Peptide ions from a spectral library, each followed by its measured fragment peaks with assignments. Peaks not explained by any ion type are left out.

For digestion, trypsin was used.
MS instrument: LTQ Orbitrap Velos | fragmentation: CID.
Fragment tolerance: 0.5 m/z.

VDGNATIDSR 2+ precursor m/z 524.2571
215.04 51 b2+
262.07 170 y2+
377.26 104 y3+
440.17 56 b5-NH3+
490.32 135 y4+
515.02 999 parent-H2O++
540.30 44 b6-H2O+
591.26 230 y5+
662.39 144 y6+
663.47 46 y6+ isotope
786.51 69 b8+
833.46 165 y8+
834.46 50 y8+ isotope
P(correct): 99%